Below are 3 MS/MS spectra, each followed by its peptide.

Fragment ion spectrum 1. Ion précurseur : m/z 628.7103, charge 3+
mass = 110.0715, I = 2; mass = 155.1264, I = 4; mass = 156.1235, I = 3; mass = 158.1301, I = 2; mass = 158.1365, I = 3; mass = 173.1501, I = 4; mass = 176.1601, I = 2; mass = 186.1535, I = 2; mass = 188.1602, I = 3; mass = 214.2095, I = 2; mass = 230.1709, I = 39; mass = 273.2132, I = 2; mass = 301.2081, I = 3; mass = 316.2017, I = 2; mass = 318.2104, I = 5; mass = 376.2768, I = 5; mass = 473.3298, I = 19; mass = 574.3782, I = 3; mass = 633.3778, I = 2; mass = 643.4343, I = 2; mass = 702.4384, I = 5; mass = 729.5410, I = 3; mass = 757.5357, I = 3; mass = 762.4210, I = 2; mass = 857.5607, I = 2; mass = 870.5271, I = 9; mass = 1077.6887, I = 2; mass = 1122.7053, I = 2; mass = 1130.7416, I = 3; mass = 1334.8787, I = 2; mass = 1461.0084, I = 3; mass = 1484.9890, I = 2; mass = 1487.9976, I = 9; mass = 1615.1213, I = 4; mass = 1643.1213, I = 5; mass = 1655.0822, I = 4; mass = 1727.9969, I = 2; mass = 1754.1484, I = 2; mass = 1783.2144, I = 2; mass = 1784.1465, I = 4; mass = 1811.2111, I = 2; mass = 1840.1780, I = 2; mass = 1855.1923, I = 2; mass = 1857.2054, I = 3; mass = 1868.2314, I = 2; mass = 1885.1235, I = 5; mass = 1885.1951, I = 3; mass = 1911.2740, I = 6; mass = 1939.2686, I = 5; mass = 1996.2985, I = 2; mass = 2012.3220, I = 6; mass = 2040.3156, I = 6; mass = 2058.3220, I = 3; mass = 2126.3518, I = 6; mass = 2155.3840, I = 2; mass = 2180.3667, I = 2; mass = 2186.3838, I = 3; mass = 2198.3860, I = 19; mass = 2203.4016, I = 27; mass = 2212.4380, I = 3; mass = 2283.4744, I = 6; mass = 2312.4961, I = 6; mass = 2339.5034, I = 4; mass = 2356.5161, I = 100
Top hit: [+229.1629]-K[+229.1629]GIVEHEEQK[+229.1629]
Estimated confidence: 90%
Bonds covered: 4 of 9 | Source protein: Splicing factor C9orf78 (C9orf78, Q9NZ63) | Residues whose order the peaks leave open: K1-I3, V4-H6, E8-Q9
Annotation:
mass = 110.0715, I = 2, assignment = imm. H; mass = 155.1264, I = 4, assignment = unassigned; mass = 156.1235, I = 3, assignment = unassigned; mass = 158.1301, I = 2, assignment = unassigned; mass = 158.1365, I = 3, assignment = unassigned; mass = 173.1501, I = 4, assignment = unassigned; mass = 176.1601, I = 2, assignment = unassigned; mass = 186.1535, I = 2, assignment = unassigned; mass = 188.1602, I = 3, assignment = unassigned; mass = 214.2095, I = 2, assignment = unassigned; mass = 230.1709, I = 39, assignment = cleaved tag; mass = 273.2132, I = 2, assignment = unassigned; mass = 301.2081, I = 3, assignment = unassigned; mass = 316.2017, I = 2, assignment = unassigned; mass = 318.2104, I = 5, assignment = unassigned; mass = 376.2768, I = 5, assignment = y1; mass = 473.3298, I = 19, assignment = unassigned; mass = 574.3782, I = 3, assignment = unassigned; mass = 633.3778, I = 2, assignment = y3; mass = 643.4343, I = 2, assignment = unassigned; mass = 702.4384, I = 5, assignment = unassigned; mass = 729.5410, I = 3, assignment = a3; mass = 757.5357, I = 3, assignment = b3; mass = 762.4210, I = 2, assignment = y4; mass = 857.5607, I = 2, assignment = unassigned; mass = 870.5271, I = 9, assignment = unassigned; mass = 1077.6887, I = 2, assignment = unassigned; mass = 1122.7053, I = 2, assignment = b6; mass = 1130.7416, I = 3, assignment = unassigned; mass = 1334.8787, I = 2, assignment = unassigned; mass = 1461.0084, I = 3, assignment = unassigned; mass = 1484.9890, I = 2, assignment = unassigned; mass = 1487.9976, I = 9, assignment = unassigned; mass = 1615.1213, I = 4, assignment = unassigned; mass = 1643.1213, I = 5, assignment = unassigned; mass = 1655.0822, I = 4, assignment = unassigned; mass = 1727.9969, I = 2, assignment = unassigned; mass = 1754.1484, I = 2, assignment = unassigned; mass = 1783.2144, I = 2, assignment = unassigned; mass = 1784.1465, I = 4, assignment = unassigned; mass = 1811.2111, I = 2, assignment = unassigned; mass = 1840.1780, I = 2, assignment = unassigned; mass = 1855.1923, I = 2, assignment = unassigned; mass = 1857.2054, I = 3, assignment = unassigned; mass = 1868.2314, I = 2, assignment = unassigned; mass = 1885.1235, I = 5, assignment = unassigned; mass = 1885.1951, I = 3, assignment = unassigned; mass = 1911.2740, I = 6, assignment = unassigned; mass = 1939.2686, I = 5, assignment = unassigned; mass = 1996.2985, I = 2, assignment = unassigned; mass = 2012.3220, I = 6, assignment = unassigned; mass = 2040.3156, I = 6, assignment = unassigned; mass = 2058.3220, I = 3, assignment = unassigned; mass = 2126.3518, I = 6, assignment = unassigned; mass = 2155.3840, I = 2, assignment = unassigned; mass = 2180.3667, I = 2, assignment = unassigned; mass = 2186.3838, I = 3, assignment = unassigned; mass = 2198.3860, I = 19, assignment = unassigned; mass = 2203.4016, I = 27, assignment = unassigned; mass = 2212.4380, I = 3, assignment = unassigned; mass = 2283.4744, I = 6, assignment = unassigned; mass = 2312.4961, I = 6, assignment = unassigned; mass = 2339.5034, I = 4, assignment = unassigned; mass = 2356.5161, I = 100, assignment = unassigned

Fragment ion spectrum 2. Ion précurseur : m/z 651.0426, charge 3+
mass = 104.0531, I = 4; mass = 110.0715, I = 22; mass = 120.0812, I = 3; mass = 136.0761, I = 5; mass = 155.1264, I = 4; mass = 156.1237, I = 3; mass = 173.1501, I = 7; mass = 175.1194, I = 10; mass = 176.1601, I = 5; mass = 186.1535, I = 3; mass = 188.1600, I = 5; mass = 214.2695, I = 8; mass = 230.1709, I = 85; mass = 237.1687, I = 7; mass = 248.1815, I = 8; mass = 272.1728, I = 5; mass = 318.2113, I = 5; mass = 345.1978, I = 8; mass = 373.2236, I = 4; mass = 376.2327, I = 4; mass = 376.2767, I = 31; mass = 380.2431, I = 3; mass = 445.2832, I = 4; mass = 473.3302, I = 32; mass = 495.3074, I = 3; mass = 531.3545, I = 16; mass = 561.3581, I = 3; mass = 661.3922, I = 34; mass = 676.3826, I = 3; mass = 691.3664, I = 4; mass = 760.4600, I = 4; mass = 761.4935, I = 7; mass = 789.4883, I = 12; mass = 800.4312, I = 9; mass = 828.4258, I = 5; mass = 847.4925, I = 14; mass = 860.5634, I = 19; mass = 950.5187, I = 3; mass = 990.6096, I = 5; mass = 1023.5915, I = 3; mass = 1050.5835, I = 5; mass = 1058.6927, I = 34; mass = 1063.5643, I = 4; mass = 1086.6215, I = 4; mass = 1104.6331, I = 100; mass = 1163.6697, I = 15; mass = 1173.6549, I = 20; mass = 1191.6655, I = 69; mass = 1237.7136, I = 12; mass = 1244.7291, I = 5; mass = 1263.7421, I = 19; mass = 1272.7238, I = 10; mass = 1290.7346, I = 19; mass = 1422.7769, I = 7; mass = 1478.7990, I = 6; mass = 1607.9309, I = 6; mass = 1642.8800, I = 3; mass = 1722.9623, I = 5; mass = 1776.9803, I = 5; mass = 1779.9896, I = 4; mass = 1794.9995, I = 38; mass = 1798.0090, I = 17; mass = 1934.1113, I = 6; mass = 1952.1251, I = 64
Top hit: [+229.1629]-DK[+229.1629]SVTDSVMGPK[+229.1629]
Estimated confidence: 99%
Bonds covered: 9 of 11 | Source protein: Apoptotic protease-activating factor 1 (APAF1, O14727) | Residues whose order the peaks leave open: K2-S3, M9-G10
Annotation:
mass = 104.0531, I = 4, assignment = imm. M; mass = 110.0715, I = 22, assignment = unassigned; mass = 120.0812, I = 3, assignment = unassigned; mass = 136.0761, I = 5, assignment = unassigned; mass = 155.1264, I = 4, assignment = unassigned; mass = 156.1237, I = 3, assignment = unassigned; mass = 173.1501, I = 7, assignment = unassigned; mass = 175.1194, I = 10, assignment = unassigned; mass = 176.1601, I = 5, assignment = unassigned; mass = 186.1535, I = 3, assignment = unassigned; mass = 188.1600, I = 5, assignment = unassigned; mass = 214.2695, I = 8, assignment = unassigned; mass = 230.1709, I = 85, assignment = cleaved tag; mass = 237.1687, I = 7, assignment = y2++; mass = 248.1815, I = 8, assignment = unassigned; mass = 272.1728, I = 5, assignment = unassigned; mass = 318.2113, I = 5, assignment = unassigned; mass = 345.1978, I = 8, assignment = b1; mass = 373.2236, I = 4, assignment = unassigned; mass = 376.2327, I = 4, assignment = unassigned; mass = 376.2767, I = 31, assignment = y1; mass = 380.2431, I = 3, assignment = unassigned; mass = 445.2832, I = 4, assignment = unassigned; mass = 473.3302, I = 32, assignment = y2; mass = 495.3074, I = 3, assignment = b5++; mass = 531.3545, I = 16, assignment = unassigned; mass = 561.3581, I = 3, assignment = unassigned; mass = 661.3922, I = 34, assignment = y4; mass = 676.3826, I = 3, assignment = unassigned; mass = 691.3664, I = 4, assignment = unassigned; mass = 760.4600, I = 4, assignment = y5; mass = 761.4935, I = 7, assignment = a3; mass = 789.4883, I = 12, assignment = b3; mass = 800.4312, I = 9, assignment = unassigned; mass = 828.4258, I = 5, assignment = unassigned; mass = 847.4925, I = 14, assignment = y6; mass = 860.5634, I = 19, assignment = unassigned; mass = 950.5187, I = 3, assignment = unassigned; mass = 990.6096, I = 5, assignment = unassigned; mass = 1023.5915, I = 3, assignment = unassigned; mass = 1050.5835, I = 5, assignment = unassigned; mass = 1058.6927, I = 34, assignment = unassigned; mass = 1063.5643, I = 4, assignment = y8; mass = 1086.6215, I = 4, assignment = b6-H2O; mass = 1104.6331, I = 100, assignment = b6; mass = 1163.6697, I = 15, assignment = a7; mass = 1173.6549, I = 20, assignment = b7-H2O; mass = 1191.6655, I = 69, assignment = b7; mass = 1237.7136, I = 12, assignment = unassigned; mass = 1244.7291, I = 5, assignment = unassigned; mass = 1263.7421, I = 19, assignment = unassigned; mass = 1272.7238, I = 10, assignment = b8-H2O; mass = 1290.7346, I = 19, assignment = b8; mass = 1422.7769, I = 7, assignment = unassigned; mass = 1478.7990, I = 6, assignment = b10; mass = 1607.9309, I = 6, assignment = unassigned; mass = 1642.8800, I = 3, assignment = unassigned; mass = 1722.9623, I = 5, assignment = unassigned; mass = 1776.9803, I = 5, assignment = unassigned; mass = 1779.9896, I = 4, assignment = unassigned; mass = 1794.9995, I = 38, assignment = unassigned; mass = 1798.0090, I = 17, assignment = unassigned; mass = 1934.1113, I = 6, assignment = unassigned; mass = 1952.1251, I = 64, assignment = unassigned

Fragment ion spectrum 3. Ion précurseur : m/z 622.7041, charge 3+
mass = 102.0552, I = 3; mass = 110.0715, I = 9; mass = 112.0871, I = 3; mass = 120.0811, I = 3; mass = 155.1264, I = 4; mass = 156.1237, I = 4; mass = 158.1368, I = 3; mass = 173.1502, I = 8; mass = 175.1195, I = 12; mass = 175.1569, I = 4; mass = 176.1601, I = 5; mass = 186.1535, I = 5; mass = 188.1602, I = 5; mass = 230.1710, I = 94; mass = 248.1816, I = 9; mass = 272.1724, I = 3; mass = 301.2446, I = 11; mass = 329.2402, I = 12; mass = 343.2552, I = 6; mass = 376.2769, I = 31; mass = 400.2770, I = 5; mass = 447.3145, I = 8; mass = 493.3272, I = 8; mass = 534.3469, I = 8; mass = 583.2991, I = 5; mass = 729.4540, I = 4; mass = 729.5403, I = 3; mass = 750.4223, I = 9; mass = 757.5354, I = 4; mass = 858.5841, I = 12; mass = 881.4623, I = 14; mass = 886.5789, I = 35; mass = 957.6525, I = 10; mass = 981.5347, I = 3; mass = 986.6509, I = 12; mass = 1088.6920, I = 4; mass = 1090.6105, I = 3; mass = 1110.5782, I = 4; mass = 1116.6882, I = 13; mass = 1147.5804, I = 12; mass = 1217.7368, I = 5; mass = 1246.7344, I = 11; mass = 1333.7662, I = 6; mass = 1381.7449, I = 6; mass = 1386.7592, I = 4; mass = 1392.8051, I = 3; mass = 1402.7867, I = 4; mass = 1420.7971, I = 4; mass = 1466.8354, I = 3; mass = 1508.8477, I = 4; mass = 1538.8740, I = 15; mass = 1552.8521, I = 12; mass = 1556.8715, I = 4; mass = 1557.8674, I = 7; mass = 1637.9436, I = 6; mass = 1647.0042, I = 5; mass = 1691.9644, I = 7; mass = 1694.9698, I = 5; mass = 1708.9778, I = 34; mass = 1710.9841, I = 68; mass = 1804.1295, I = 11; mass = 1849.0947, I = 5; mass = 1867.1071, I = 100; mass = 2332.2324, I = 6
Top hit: [+229.1629]-VAK[+229.1629]EVMESSAK[+229.1629]
Estimated confidence: 99%
Bonds covered: 9 of 10 | Source protein: FERM domain-containing protein 5 (FRMD5, Q7Z6J6) | Residues whose order the peaks leave open: E7-S8
Annotation:
mass = 102.0552, I = 3, assignment = imm. E; mass = 110.0715, I = 9, assignment = unassigned; mass = 112.0871, I = 3, assignment = unassigned; mass = 120.0811, I = 3, assignment = unassigned; mass = 155.1264, I = 4, assignment = unassigned; mass = 156.1237, I = 4, assignment = unassigned; mass = 158.1368, I = 3, assignment = unassigned; mass = 173.1502, I = 8, assignment = unassigned; mass = 175.1195, I = 12, assignment = unassigned; mass = 175.1569, I = 4, assignment = unassigned; mass = 176.1601, I = 5, assignment = unassigned; mass = 186.1535, I = 5, assignment = unassigned; mass = 188.1602, I = 5, assignment = unassigned; mass = 230.1710, I = 94, assignment = cleaved tag; mass = 248.1816, I = 9, assignment = unassigned; mass = 272.1724, I = 3, assignment = unassigned; mass = 301.2446, I = 11, assignment = a1; mass = 329.2402, I = 12, assignment = b1; mass = 343.2552, I = 6, assignment = unassigned; mass = 376.2769, I = 31, assignment = y1; mass = 400.2770, I = 5, assignment = b2; mass = 447.3145, I = 8, assignment = y2; mass = 493.3272, I = 8, assignment = b5++; mass = 534.3469, I = 8, assignment = y3; mass = 583.2991, I = 5, assignment = unassigned; mass = 729.4540, I = 4, assignment = unassigned; mass = 729.5403, I = 3, assignment = a3; mass = 750.4223, I = 9, assignment = y5; mass = 757.5354, I = 4, assignment = b3; mass = 858.5841, I = 12, assignment = a4; mass = 881.4623, I = 14, assignment = y6; mass = 886.5789, I = 35, assignment = b4; mass = 957.6525, I = 10, assignment = unassigned; mass = 981.5347, I = 3, assignment = unassigned; mass = 986.6509, I = 12, assignment = unassigned; mass = 1088.6920, I = 4, assignment = a6; mass = 1090.6105, I = 3, assignment = unassigned; mass = 1110.5782, I = 4, assignment = unassigned; mass = 1116.6882, I = 13, assignment = b6; mass = 1147.5804, I = 12, assignment = unassigned; mass = 1217.7368, I = 5, assignment = unassigned; mass = 1246.7344, I = 11, assignment = unassigned; mass = 1333.7662, I = 6, assignment = unassigned; mass = 1381.7449, I = 6, assignment = unassigned; mass = 1386.7592, I = 4, assignment = unassigned; mass = 1392.8051, I = 3, assignment = unassigned; mass = 1402.7867, I = 4, assignment = unassigned; mass = 1420.7971, I = 4, assignment = unassigned; mass = 1466.8354, I = 3, assignment = y9; mass = 1508.8477, I = 4, assignment = unassigned; mass = 1538.8740, I = 15, assignment = unassigned; mass = 1552.8521, I = 12, assignment = unassigned; mass = 1556.8715, I = 4, assignment = unassigned; mass = 1557.8674, I = 7, assignment = unassigned; mass = 1637.9436, I = 6, assignment = unassigned; mass = 1647.0042, I = 5, assignment = unassigned; mass = 1691.9644, I = 7, assignment = unassigned; mass = 1694.9698, I = 5, assignment = unassigned; mass = 1708.9778, I = 34, assignment = unassigned; mass = 1710.9841, I = 68, assignment = unassigned; mass = 1804.1295, I = 11, assignment = unassigned; mass = 1849.0947, I = 5, assignment = unassigned; mass = 1867.1071, I = 100, assignment = unassigned; mass = 2332.2324, I = 6, assignment = unassigned

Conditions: Sample species: Homo sapiens. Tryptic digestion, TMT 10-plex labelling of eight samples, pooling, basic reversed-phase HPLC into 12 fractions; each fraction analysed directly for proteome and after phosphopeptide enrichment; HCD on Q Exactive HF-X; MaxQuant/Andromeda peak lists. The proteins had been digested by trypsin. Which instrument? Q Exactive HF-X. Fragment peaks have been charge-reduced to 1+ wherever their charge could be determined.